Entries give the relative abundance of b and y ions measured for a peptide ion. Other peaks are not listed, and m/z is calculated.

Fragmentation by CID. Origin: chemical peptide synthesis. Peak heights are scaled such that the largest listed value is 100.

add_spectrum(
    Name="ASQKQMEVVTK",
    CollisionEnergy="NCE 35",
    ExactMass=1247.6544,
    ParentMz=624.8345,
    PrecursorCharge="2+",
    peaks={248.160: (41, "y2"), 272.148: (1, "b5^2"), 287.135: (5, "b3"), 288.174: (1, "y5^2"), 337.668: (1, "b6^2"), 347.229: (27, "y3"), 402.189: (1, "b7^2"), 415.230: (9, "b4"), 446.297: (46, "y4"), 451.724: (6, "b8^2"), 481.771: (11, "y8^2"), 501.258: (3, "b9^2"), 543.289: (18, "b5"), 545.800: (25, "y9^2"), 551.782: (11, "b10^2"), 575.340: (28, "y5"), 589.316: (40, "y10^2"), 674.329: (11, "b6"), 706.380: (43, "y6"), 803.372: (21, "b7"), 834.439: (100, "y7"), 902.440: (31, "b8"), 962.534: (48, "y8"), 1001.508: (49, "b9"), 1090.593: (2, "y9"), 1102.556: (39, "b10")}
)

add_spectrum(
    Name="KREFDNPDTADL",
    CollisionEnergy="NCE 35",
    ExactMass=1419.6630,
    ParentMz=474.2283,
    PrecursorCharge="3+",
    peaks={247.129: (4, "y2"), 281.161: (1, "b4^2"), 285.203: (1, "b2"), 318.166: (1, "y3"), 338.674: (1, "b5^2"), 395.696: (1, "b6^2"), 414.246: (1, "b3"), 419.214: (1, "y4"), 444.222: (1, "b7^2"), 501.736: (1, "b8^2"), 534.241: (1, "y5"), 552.259: (3, "b9^2"), 561.314: (1, "b4"), 587.778: (15, "b10^2"), 631.293: (1, "y6"), 645.291: (100, "b11^2"), 646.791: (15, "y11^2"), 676.341: (1, "b5"), 745.336: (1, "y7"), 790.384: (1, "b6"), 1002.464: (1, "b8")}
)

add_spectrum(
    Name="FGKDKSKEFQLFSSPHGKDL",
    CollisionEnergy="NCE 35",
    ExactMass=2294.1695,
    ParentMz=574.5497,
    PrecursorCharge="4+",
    peaks={167.100: (1, "b3^2"), 188.116: (1, "y3^2"), 190.440: (1, "y5^3"), 205.097: (1, "b2"), 224.613: (1, "b4^2"), 247.129: (3, "y2"), 264.485: (1, "b7^3"), 285.156: (4, "y5^2"), 307.499: (1, "b8^3"), 332.177: (2, "b6^2"), 333.192: (3, "b3"), 333.682: (5, "y6^2"), 356.522: (3, "b9^3"), 367.529: (1, "y10^3"), 375.224: (5, "y3"), 377.198: (2, "y7^2"), 396.224: (6, "b7^2"), 399.208: (3, "b10^3"), 410.216: (2, "y11^3"), 420.714: (4, "y8^2"), 432.245: (10, "y4"), 448.219: (9, "b4"), 459.238: (8, "y12^3"), 460.745: (7, "b8^2"), 494.248: (14, "y9^2"), 502.253: (7, "y13^3"), 514.937: (7, "b13^3"), 534.280: (13, "b9^2"), 543.947: (4, "b14^3"), 550.790: (22, "y10^2"), 569.304: (1, "y5"), 576.298: (1, "b15^3"), 576.314: (1, "b5"), 598.309: (11, "b10^2"), 614.820: (3, "y11^2"), 616.660: (12, "y16^3"), 654.851: (39, "b11^2"), 655.002: (39, "y17^3"), 663.346: (11, "b6"), 666.357: (14, "y6"), 683.690: (26, "b18^3"), 688.354: (10, "y12^2"), 697.701: (16, "y18^3"), 716.708: (19, "y19^3"), 728.385: (100, "b12^2"), 752.875: (8, "y13^2"), 753.389: (11, "y7"), 771.901: (5, "b13^2"), 791.441: (5, "b7"), 815.417: (10, "b14^2"), 840.421: (8, "y8"), 860.439: (3, "y15^2"), 863.944: (3, "b15^2"), 920.484: (4, "b8"), 924.486: (1, "y16^2"), 932.473: (3, "b16^2"), 960.984: (2, "b17^2"), 982.000: (1, "y17^2"), 987.489: (4, "y9"), 1067.552: (1, "b9"), 1074.558: (1, "y19^2"), 1082.545: (1, "b19^2"), 1100.573: (1, "y10"), 1195.611: (1, "b10"), 1228.632: (1, "y11"), 1308.695: (1, "b11"), 1455.763: (1, "b12"), 1504.743: (1, "y13")}
)

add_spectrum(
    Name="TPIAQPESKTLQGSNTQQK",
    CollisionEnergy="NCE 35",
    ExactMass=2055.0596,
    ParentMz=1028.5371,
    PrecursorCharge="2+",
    peaks={312.192: (7, "b3"), 383.229: (11, "b4"), 403.230: (1, "y3"), 504.278: (4, "y4"), 511.287: (20, "b5"), 527.282: (1, "b10^2"), 583.824: (1, "b11^2"), 608.340: (2, "b6"), 618.321: (4, "y5"), 660.349: (2, "y12^2"), 676.364: (1, "b13^2"), 705.353: (5, "y6"), 719.880: (2, "b14^2"), 737.383: (6, "b7"), 762.374: (18, "y7"), 773.397: (24, "y14^2"), 824.415: (2, "b8"), 827.426: (6, "b16^2"), 837.426: (4, "y15^2"), 872.945: (42, "y16^2"), 890.433: (11, "y8"), 891.455: (6, "b17^2"), 929.487: (13, "y17^2"), 952.510: (7, "b9"), 1003.517: (17, "y9"), 1053.557: (8, "b10"), 1104.564: (33, "y10"), 1166.642: (12, "b11"), 1232.659: (8, "y11"), 1294.700: (17, "b12"), 1319.691: (17, "y12"), 1351.722: (5, "b13"), 1438.754: (4, "b14"), 1448.734: (4, "y13"), 1545.787: (100, "y14"), 1653.844: (5, "b16"), 1673.845: (4, "y15"), 1744.882: (8, "y16"), 1781.903: (1, "b17")}
)

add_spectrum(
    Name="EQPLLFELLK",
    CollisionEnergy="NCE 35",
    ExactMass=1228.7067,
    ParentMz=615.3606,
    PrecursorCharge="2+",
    peaks={258.108: (13, "b2"), 260.197: (2, "y2"), 325.200: (1, "y5^2"), 355.161: (1, "b3"), 373.281: (3, "y3"), 438.284: (1, "y7^2"), 468.245: (2, "b4"), 486.810: (100, "y8^2"), 502.324: (19, "y4"), 550.839: (1, "y9^2"), 581.329: (3, "b5"), 649.392: (80, "y5"), 728.398: (2, "b6"), 762.476: (27, "y6"), 857.440: (1, "b7"), 875.560: (2, "y7"), 970.524: (1, "b8"), 972.613: (87, "y8"), 1083.609: (1, "b9"), 1100.671: (1, "y9")}
)

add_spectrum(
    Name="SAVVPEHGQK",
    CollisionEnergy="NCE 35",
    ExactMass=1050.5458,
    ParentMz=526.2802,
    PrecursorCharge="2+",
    peaks={159.076: (2, "b2"), 258.145: (35, "b3"), 275.171: (1, "y2"), 332.193: (3, "y3"), 348.177: (7, "y6^2"), 357.213: (19, "b4"), 447.246: (13, "y8^2"), 453.227: (1, "b9^2"), 454.266: (1, "b5"), 469.252: (3, "y4"), 583.309: (1, "b6"), 598.294: (1, "y5"), 695.347: (100, "y6"), 720.367: (1, "b7"), 777.389: (1, "b8"), 794.416: (19, "y7"), 893.484: (2, "y8"), 905.448: (1, "b9")}
)

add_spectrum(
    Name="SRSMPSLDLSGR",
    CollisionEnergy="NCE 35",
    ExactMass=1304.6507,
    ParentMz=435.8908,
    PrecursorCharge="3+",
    peaks={166.090: (1, "b3^2"), 175.119: (4, "y1"), 216.632: (8, "y4^2"), 232.140: (25, "y2"), 244.140: (3, "b2"), 274.145: (15, "y5^2"), 280.136: (2, "b5^2"), 319.172: (77, "y3"), 323.652: (13, "b6^2"), 330.687: (26, "y6^2"), 374.203: (1, "y7^2"), 380.195: (97, "b7^2"), 422.730: (11, "y8^2"), 432.257: (16, "y4"), 437.708: (1, "b8^2"), 462.213: (22, "b4"), 488.250: (1, "y9^2"), 494.250: (67, "b9^2"), 531.766: (34, "y10^2"), 537.766: (51, "b10^2"), 547.283: (100, "y5"), 559.266: (1, "b5"), 566.277: (2, "b11^2"), 646.298: (18, "b6"), 660.367: (6, "y6"), 747.400: (2, "y7"), 759.382: (12, "b7"), 874.409: (7, "b8"), 987.493: (1, "b9")}
)

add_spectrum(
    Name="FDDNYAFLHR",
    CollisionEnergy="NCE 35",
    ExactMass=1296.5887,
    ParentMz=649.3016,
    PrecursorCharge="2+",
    peaks={263.103: (8, "b2"), 312.178: (31, "y2"), 322.187: (1, "y5^2"), 378.130: (9, "b3"), 403.719: (4, "y6^2"), 425.262: (53, "y3"), 460.741: (28, "y7^2"), 492.173: (11, "b4"), 518.254: (86, "y8^2"), 562.246: (3, "b9^2"), 572.330: (77, "y4"), 575.767: (23, "y9^2"), 643.367: (100, "y5"), 655.236: (3, "b5"), 726.273: (11, "b6"), 806.431: (35, "y6"), 873.341: (6, "b7"), 920.474: (17, "y7"), 986.425: (5, "b8"), 1035.501: (16, "y8"), 1123.484: (21, "b9"), 1150.528: (3, "y9")}
)

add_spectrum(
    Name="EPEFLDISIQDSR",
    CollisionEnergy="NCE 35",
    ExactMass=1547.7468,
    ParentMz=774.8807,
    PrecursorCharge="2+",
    peaks={227.103: (1, "b2"), 262.151: (6, "y2"), 353.180: (1, "y6^2"), 356.145: (1, "b3"), 377.178: (8, "y3"), 467.235: (1, "y8^2"), 503.214: (1, "b4"), 505.237: (30, "y4"), 523.777: (1, "y9^2"), 597.312: (3, "y10^2"), 616.298: (4, "b5"), 618.321: (18, "y5"), 661.833: (6, "y11^2"), 705.353: (100, "y6"), 710.359: (3, "y12^2"), 731.325: (7, "b6"), 818.437: (28, "y7"), 844.409: (6, "b7"), 933.464: (69, "y8"), 1044.525: (3, "b9"), 1046.548: (26, "y9"), 1172.583: (3, "b10"), 1193.616: (5, "y10"), 1287.610: (4, "b11"), 1322.659: (1, "y11"), 1374.642: (1, "b12"), 1419.711: (1, "y12")}
)